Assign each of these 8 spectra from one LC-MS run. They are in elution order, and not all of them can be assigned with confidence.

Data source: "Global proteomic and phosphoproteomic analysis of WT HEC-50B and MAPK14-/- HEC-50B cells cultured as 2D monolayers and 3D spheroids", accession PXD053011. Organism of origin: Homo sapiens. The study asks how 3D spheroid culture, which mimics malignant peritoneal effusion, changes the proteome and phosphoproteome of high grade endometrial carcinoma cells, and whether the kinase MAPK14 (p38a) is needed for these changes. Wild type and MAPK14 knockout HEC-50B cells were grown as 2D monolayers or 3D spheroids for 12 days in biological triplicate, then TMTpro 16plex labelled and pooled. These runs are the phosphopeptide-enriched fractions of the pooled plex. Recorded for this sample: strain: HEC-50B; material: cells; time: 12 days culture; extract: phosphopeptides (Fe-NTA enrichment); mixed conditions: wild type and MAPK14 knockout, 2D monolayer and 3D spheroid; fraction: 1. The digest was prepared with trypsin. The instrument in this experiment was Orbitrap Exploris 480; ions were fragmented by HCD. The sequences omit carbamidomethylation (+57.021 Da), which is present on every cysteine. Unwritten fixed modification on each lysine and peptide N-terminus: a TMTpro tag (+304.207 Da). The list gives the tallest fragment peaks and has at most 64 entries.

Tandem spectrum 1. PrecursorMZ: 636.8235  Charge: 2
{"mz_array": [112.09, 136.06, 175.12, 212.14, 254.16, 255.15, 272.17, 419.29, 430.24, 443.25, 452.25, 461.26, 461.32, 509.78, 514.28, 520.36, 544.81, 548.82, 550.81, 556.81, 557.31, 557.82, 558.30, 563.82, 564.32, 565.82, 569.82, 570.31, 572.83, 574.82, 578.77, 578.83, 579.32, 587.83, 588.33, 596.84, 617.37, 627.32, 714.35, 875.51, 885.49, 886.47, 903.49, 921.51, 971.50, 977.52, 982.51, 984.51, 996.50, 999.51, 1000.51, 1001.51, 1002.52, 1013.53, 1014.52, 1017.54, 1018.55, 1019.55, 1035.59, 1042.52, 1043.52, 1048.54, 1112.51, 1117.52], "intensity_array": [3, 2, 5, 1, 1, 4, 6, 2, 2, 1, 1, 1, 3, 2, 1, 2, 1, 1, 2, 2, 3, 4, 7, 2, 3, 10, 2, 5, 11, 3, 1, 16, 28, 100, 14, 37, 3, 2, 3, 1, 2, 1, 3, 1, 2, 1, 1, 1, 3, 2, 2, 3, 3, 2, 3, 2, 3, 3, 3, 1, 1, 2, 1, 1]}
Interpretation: RSS[+79.9663]GAGTPR, probability 0.80; else RS[+79.9663]SGAGTPR, probability 0.20
Protein match: RNA-binding protein MEX3D (MEX3D, Q86XN8)
Taxon: Homo sapiens
Peak labels for the first candidate:
ion	m/z
parent-H3PO4++	587.83
y6	558.30
y2	272.17
y1	175.12
y2-NH3	255.15
b3-H3PO4	617.37
b1	461.32
y8-H3PO4	714.35
b7-H3PO4	903.49
imm R-NH3	112.09
y4	430.24
y7-H3PO4	627.32
a2	520.36
y2-H2O	254.16
b7-H3PO4++	452.25

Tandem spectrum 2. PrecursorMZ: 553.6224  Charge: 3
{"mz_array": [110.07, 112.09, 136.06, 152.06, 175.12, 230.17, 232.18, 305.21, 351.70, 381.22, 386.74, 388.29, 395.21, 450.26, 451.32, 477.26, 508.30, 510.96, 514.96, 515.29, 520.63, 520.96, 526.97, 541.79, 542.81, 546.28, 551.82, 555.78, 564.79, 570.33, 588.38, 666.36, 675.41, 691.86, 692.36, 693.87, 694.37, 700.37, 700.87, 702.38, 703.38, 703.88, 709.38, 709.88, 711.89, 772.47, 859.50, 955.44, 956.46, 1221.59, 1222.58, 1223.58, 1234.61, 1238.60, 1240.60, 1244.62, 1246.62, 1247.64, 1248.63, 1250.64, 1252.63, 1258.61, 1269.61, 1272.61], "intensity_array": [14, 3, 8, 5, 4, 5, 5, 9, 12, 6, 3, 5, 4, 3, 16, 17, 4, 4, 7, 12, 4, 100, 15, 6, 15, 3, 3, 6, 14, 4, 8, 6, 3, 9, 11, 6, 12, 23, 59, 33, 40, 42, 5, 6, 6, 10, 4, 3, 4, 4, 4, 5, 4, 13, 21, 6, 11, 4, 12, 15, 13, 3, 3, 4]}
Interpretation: GDS[+79.9663]RSPSHK, probability 0.99
Molecular formula: C54[13C]14H114N17[15N]4O24P
Backbone bonds with an ion: 7 of 8
Protein match: Serine/arginine repetitive matrix protein 2 (SRRM2, Q9UQ35)
Taxon: Homo sapiens
Residues the ladder does not order: G1-D2
Peak labels:
ion	m/z
parent-H3PO4+++	520.96
b2	477.26
y1	451.32
y7-H3PO4++	542.81
imm H	110.07
b4-H3PO4++	351.70
y4	772.47
intact tag	305.21
y2	588.38
b8-H3PO4++	555.78
y5	859.50
y6++	508.30
b5-H3PO4++	395.21
b3-H3PO4	546.28
y3	675.41
imm R-NH3	112.09
y4++	386.74

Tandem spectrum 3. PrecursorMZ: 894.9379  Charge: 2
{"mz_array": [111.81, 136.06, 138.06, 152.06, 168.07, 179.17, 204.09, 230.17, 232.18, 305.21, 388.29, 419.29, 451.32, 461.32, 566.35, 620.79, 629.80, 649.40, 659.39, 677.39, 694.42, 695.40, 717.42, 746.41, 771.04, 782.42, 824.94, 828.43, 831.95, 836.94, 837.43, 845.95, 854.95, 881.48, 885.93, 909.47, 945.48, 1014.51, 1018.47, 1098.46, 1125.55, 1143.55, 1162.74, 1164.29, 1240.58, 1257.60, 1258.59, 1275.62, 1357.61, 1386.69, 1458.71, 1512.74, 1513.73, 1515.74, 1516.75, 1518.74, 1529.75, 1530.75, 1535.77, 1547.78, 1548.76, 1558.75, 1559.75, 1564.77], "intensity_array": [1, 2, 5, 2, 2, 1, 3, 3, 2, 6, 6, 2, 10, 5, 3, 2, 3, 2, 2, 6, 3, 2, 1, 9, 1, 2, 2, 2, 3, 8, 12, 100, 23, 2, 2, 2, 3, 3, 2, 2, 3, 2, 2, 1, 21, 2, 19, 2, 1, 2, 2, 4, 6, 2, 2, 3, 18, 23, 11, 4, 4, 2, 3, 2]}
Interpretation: RSES[+79.9663]YSEDK, probability 0.95
Molecular formula: C60[13C]14H120N15[15N]4O29P
Backbone bonds with an ion: 7 of 8
Protein match: Biorientation of chromosomes in cell division protein 1-like 1 (BOD1L1, Q8NFC6)
Taxon: Homo sapiens
Residues the ladder does not order: S2-E3
Peak labels:
ion	m/z
parent-H3PO4++	845.95
b8-H3PO4	1240.58
y1	451.32
b4-H3PO4	746.41
b3	677.39
intact tag	305.21
b1	461.32
b7-H3PO4	1125.55
y6-H3PO4	1014.51
y5	945.48
y2	566.35
y4	782.42
y3	695.40
b8-H3PO4++	620.79
y7-H3PO4	1143.55
parent-H2O++	885.93
a3	649.40
b3-H2O	659.39
b5-H3PO4	909.47

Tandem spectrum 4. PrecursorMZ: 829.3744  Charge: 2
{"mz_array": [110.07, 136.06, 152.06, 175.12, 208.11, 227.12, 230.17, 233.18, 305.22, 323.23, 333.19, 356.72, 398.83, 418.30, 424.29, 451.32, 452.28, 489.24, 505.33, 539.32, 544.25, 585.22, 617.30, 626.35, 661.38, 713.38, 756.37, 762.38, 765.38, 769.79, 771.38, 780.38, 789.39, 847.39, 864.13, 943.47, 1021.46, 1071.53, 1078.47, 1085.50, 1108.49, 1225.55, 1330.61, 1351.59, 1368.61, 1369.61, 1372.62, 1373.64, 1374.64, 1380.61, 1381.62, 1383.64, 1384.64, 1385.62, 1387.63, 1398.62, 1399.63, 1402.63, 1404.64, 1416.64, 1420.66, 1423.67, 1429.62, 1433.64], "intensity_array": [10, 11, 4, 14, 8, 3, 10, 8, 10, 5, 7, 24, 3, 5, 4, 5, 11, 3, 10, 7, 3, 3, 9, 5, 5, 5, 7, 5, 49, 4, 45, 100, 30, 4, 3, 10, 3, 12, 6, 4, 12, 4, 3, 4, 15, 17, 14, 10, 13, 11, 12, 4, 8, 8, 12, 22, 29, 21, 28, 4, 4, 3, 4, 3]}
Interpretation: FSSSTEQSS[+79.9663]ASR, probability 0.70; else FSSSTEQS[+79.9663]SASR, probability 0.25
Peak labels for the first candidate:
ion	m/z
parent-H3PO4++	780.38
y1	175.12
y11-H3PO4	1108.49
b7	1071.53
b1	452.28
intact tag	305.22
b6	943.47
y6-H3PO4	617.30
y3	333.19
b2	539.32
b3	626.35
b4	713.38
y8-H3PO4	847.39
a1	424.29
y10-H3PO4	1021.46
y5-H3PO4	489.24

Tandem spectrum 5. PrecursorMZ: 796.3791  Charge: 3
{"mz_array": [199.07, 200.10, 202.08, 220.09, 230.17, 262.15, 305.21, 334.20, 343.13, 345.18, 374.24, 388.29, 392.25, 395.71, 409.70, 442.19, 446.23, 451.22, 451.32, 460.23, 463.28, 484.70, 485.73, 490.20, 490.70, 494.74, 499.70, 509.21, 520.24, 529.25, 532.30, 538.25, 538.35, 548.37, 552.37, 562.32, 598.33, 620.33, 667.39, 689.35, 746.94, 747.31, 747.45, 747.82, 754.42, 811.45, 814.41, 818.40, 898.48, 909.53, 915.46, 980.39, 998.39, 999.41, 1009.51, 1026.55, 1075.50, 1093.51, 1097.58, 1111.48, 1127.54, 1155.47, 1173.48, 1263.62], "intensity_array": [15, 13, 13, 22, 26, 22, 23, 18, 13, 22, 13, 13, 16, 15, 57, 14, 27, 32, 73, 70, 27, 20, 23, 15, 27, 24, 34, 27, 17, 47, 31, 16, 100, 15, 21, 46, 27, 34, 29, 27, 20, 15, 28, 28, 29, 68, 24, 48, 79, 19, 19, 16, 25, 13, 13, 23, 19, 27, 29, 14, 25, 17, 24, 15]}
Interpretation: SNNS[+79.9663]ETSSVAQSGSESK, probability 0.98
Molecular formula: C80[13C]14H158N23[15N]4O42P
Backbone bonds with an ion: 10 of 16
Residues the ladder does not order: S4-V9
Peak labels:
ion	m/z
y2	538.35
y6	898.48
y1	451.32
y5	811.45
b5-H3PO4	818.40
b3	620.33
y4	754.42
y3	667.39
y8	1097.58
b4-H3PO4	689.35
b8-H3PO4	1093.51
b8-H2O	1173.48
intact tag	305.21
y7	1026.55
b1	392.25
b10-H3PO4	1263.62
y7-NH3	1009.51
b6-H2O	999.41

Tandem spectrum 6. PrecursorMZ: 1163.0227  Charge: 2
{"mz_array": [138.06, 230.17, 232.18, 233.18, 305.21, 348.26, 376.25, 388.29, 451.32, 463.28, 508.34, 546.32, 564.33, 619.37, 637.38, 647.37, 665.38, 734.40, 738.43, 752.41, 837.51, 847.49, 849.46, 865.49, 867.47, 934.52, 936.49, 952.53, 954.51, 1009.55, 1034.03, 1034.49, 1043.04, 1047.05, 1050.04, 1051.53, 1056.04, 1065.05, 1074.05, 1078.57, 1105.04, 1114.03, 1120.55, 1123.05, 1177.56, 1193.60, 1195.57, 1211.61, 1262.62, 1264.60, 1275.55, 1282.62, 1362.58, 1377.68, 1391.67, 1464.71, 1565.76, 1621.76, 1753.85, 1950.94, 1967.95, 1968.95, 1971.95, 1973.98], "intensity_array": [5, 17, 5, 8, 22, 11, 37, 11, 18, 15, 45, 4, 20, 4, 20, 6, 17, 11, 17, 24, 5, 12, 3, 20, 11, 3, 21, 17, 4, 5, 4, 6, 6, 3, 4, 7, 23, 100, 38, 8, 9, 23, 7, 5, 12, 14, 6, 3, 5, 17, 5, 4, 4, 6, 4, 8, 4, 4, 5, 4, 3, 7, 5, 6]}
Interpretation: ASTTSLSGS[+79.9663]DS[+79.9663]ETEGK, probability 0.95
Molecular formula: C76[13C]14H153N19[15N]4O43P2
Backbone bonds with an ion: 13 of 15
Protein match: Cap-specific mRNA (nucleoside-2'-O-)-methyltransferase 1 (CMTR1, Q8N1G2)
Taxon: Homo sapiens
Residues the ladder does not order: S9-S11
Peak labels:
ion	m/z
y2	508.34
b1	376.25
b5	752.41
parent-H3PO4++	1114.03
intact tag	305.21
y6-H3PO4	936.49
y3	637.38
b6	865.49
b3	564.33
y1	451.32
y4	738.43
b7	952.53
b4	665.38
b2	463.28
b10-H3PO4	1193.60
b6-H2O	847.49
y5	867.47
b5-H2O	734.40
a1	348.26
b9-H3PO4	1078.57
y7-H3PO4	1051.53
b4-H2O	647.37
a6	837.51
y9-H3PO4	1275.55
b8	1009.55
y10-H3PO4	1362.58
y3-H2O	619.37
b3-H2O	546.32
y5-H2O	849.46
b7-H2O	934.52

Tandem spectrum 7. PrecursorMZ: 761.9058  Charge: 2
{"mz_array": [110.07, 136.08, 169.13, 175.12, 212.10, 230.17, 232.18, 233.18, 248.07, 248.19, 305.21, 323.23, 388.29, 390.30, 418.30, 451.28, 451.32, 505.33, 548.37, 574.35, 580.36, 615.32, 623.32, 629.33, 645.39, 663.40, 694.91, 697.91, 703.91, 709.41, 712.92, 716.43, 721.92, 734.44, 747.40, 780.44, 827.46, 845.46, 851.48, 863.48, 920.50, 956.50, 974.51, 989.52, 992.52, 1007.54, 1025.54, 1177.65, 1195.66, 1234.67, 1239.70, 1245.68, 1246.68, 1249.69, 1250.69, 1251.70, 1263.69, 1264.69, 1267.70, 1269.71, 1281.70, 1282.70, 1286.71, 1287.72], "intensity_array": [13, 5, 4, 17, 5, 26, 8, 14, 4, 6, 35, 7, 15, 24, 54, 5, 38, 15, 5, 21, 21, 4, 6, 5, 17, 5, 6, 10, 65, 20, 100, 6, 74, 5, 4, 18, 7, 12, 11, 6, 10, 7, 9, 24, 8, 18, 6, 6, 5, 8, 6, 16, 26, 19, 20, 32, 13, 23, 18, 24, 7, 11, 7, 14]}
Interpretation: LSS[+79.9663]AAEEK, probability 0.99
Molecular formula: C50[13C]14H110N11[15N]4O24P
Backbone bonds with an ion: 7 of 7
Protein match: cGMP-inhibited 3',5'-cyclic phosphodiesterase 3B (PDE3B, Q13370)
Taxon: Homo sapiens
Residues the ladder does not order: none
Peak labels:
ion	m/z
parent-H3PO4++	712.92
b1	418.30
y1	451.32
intact tag	305.21
a1	390.30
y2	580.36
b3-H3PO4	574.35
y3	709.41
y4	780.44
y7-H3PO4	1007.54
b4-H3PO4	645.39
b2	505.33
b6-H3PO4	845.46
y5	851.48
y6-H3PO4	920.50
b7-H3PO4	974.51
b5-H3PO4	716.43

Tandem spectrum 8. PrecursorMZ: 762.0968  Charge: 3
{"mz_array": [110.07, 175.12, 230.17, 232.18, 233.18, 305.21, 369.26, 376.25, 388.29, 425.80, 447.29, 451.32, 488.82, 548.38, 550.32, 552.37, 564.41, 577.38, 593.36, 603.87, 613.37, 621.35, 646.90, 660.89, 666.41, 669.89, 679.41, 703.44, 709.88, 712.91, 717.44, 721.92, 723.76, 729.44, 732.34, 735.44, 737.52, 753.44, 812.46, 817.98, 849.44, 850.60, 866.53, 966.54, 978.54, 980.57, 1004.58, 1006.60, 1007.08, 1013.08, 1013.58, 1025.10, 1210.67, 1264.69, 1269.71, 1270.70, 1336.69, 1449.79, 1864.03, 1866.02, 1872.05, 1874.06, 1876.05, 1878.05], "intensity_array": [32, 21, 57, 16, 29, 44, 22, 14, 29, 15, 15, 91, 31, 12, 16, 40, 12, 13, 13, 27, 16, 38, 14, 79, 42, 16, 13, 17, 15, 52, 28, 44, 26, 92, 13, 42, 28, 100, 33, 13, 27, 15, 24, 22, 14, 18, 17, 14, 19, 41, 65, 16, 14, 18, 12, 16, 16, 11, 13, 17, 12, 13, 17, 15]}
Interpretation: KIGS[+79.9663]TENISNTK, probability 0.98
Molecular formula: C77[13C]21H170N19[15N]6O33P
Backbone bonds with an ion: 9 of 11
Protein match: E3 ubiquitin-protein ligase RBBP6 (RBBP6, Q7Z6E9)
Taxon: Homo sapiens
Residues the ladder does not order: G3-S4, T5-E6
Peak labels:
ion	m/z
y4	753.44
parent-H3PO4+++	729.44
y1	451.32
b7-H3PO4++	660.89
intact tag	305.21
y3	666.41
y4-H2O	735.44
y2	552.37
b4-H3PO4++	488.82
b1	737.52
b8-H3PO4++	717.44
b6-H3PO4++	603.87
y5	866.53
b1++	369.26
y6	980.57
y10-H3PO4	1336.69
b2	850.60
b7++	709.88
b2++	425.80
y8	1210.67
b10-H3PO4++	817.98
y11-H3PO4	1449.79